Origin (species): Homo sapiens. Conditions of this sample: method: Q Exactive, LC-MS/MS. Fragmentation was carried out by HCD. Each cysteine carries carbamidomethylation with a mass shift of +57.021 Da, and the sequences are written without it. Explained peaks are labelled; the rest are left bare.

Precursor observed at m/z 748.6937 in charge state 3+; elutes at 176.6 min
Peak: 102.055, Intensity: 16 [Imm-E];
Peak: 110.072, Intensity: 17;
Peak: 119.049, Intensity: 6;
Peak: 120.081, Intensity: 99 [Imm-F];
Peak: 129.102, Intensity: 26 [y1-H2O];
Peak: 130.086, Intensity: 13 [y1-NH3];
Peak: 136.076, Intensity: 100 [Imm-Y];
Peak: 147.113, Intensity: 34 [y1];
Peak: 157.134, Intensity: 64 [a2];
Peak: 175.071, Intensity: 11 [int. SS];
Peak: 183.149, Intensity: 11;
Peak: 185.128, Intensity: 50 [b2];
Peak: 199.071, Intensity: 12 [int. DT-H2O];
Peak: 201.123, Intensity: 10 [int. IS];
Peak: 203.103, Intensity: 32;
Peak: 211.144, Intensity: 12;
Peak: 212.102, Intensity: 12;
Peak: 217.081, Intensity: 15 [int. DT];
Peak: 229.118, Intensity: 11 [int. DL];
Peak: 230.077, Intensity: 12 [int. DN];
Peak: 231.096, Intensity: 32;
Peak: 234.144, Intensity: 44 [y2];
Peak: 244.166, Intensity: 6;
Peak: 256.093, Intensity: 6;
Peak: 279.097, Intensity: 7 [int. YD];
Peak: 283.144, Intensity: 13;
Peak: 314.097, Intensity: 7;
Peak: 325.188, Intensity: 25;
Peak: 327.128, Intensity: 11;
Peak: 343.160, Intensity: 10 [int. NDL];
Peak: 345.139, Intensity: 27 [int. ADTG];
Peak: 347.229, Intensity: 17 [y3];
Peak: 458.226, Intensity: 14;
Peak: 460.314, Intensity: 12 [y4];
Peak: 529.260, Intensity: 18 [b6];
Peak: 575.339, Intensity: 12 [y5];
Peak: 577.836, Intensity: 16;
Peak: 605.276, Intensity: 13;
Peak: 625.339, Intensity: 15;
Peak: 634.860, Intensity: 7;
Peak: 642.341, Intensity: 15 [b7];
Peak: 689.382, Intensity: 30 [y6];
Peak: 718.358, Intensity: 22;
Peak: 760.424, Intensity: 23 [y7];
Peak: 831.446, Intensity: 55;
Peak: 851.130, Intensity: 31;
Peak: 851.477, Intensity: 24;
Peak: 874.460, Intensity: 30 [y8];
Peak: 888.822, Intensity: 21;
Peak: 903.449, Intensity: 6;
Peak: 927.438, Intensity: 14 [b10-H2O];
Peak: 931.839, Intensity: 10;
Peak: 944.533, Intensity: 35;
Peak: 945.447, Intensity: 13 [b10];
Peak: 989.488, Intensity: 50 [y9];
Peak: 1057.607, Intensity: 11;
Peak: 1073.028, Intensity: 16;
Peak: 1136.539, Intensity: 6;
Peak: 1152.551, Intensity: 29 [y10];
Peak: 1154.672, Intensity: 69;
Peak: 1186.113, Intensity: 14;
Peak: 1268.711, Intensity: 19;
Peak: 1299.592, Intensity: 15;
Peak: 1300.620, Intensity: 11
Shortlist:
1. ALADTGISSEFYDNANDLLSK, probability 99%
Modifications: none; Error: -0.0 ppm; Cleavages seen: 14 of 20; Protein: Complement component C8 alpha chain (C8A, P07357); Protein positions: 219-239; Species: Homo sapiens; Order not shown by the fragments: A1-L2, A3-G6, S8-E10